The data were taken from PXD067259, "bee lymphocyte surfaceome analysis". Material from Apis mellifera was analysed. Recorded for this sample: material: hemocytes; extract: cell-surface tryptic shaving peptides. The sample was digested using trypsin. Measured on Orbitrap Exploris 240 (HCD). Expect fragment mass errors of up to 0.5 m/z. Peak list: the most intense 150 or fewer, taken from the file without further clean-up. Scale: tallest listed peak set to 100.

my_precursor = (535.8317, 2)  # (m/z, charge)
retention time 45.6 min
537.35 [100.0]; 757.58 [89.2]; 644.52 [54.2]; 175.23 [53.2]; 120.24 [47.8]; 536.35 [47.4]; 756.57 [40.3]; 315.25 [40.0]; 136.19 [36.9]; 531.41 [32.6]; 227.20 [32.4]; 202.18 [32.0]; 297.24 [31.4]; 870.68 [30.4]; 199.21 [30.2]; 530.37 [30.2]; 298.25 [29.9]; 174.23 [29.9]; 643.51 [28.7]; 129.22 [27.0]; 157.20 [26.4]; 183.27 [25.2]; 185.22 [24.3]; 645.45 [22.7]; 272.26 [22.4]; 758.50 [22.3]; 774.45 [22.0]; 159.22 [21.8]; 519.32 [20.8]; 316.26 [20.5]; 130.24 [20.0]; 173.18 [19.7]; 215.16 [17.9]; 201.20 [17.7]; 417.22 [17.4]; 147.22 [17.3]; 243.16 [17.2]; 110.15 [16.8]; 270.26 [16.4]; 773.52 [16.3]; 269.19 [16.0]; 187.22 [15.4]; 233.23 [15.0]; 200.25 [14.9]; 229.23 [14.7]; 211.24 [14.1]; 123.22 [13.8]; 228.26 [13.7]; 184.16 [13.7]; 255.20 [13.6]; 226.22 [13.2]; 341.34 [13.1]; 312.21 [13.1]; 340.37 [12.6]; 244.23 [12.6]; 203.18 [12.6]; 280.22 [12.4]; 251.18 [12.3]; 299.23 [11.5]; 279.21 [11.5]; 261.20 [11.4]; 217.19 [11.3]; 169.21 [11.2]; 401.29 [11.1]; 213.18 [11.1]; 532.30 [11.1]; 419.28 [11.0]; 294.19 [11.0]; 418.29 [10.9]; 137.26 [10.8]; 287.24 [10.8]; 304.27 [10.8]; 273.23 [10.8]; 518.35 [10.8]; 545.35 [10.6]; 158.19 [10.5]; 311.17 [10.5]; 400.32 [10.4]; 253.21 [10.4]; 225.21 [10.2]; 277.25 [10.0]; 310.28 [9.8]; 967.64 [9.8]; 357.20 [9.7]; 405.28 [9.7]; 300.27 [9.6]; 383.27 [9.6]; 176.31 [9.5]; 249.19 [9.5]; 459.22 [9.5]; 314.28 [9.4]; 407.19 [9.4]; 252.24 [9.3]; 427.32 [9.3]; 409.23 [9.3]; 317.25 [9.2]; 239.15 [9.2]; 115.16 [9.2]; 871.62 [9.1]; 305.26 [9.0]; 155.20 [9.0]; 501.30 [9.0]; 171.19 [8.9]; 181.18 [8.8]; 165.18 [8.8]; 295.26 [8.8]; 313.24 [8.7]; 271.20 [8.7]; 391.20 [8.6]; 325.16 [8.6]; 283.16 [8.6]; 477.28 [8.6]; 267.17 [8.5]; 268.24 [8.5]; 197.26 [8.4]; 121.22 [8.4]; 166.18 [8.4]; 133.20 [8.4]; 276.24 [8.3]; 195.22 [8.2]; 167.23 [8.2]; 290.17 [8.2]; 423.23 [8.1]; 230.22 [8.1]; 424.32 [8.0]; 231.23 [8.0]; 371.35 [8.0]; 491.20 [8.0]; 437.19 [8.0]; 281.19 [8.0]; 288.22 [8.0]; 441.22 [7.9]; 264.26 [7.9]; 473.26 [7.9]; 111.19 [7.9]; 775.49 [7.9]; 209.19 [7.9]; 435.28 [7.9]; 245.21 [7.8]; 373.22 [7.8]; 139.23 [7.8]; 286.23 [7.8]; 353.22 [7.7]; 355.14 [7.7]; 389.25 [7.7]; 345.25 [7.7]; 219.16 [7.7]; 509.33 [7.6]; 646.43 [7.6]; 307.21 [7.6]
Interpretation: NSILILLER
Certainty: firm
Mods: none | Formula: C48H87N13O14 | Calculated monoisotopic mass: 1069.6495 Da | Precursor mass error: -0.7 ppm | Share of listed intensity explained: 15% | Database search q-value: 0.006 | Species: Apis mellifera | Residues whose order the peaks leave open: N1-S2
Annotated peaks:
m/z 175.23: y1
m/z 756.57: y6
m/z 315.25: b3
m/z 202.18: b2
m/z 297.24: b3-H2O
m/z 530.37: y4
m/z 174.23: a2
m/z 643.51: y5
m/z 157.20: y1-H2O
m/z 287.24: a3 or y2-NH3
m/z 304.27: y2
m/z 400.32: y3-NH3 or a4